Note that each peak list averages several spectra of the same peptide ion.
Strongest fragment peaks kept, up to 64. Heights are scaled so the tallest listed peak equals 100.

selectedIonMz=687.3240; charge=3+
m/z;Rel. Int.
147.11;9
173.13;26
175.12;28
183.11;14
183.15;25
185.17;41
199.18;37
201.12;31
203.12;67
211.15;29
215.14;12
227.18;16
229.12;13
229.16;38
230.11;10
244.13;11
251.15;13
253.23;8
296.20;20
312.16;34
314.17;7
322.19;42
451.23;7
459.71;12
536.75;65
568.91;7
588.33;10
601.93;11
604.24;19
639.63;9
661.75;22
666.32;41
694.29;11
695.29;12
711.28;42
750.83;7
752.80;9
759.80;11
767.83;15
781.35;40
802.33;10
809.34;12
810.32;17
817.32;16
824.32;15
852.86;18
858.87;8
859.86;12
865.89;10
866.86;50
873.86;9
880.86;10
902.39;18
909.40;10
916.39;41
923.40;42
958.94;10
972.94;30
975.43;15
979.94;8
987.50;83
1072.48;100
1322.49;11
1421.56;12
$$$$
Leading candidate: LCEVLIVDCPGHDSQEFR, 99%
Modified residues: none | Matched intensity: 25% | Bonds covered: 9 of 17 | Residues whose order the peaks leave open: L1-I6, V7-C9, S14-Q15
Interpreted peaks:
175.12	y1
322.19	y2
451.23	y3
459.71	y7²⁺
536.75	y9²⁺
666.32	y5
695.29	y12²⁺
781.35	y6
975.43	y8
1072.48	y9

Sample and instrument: The biological source of the sample is Escherichia coli. Ions fragmented via HCD.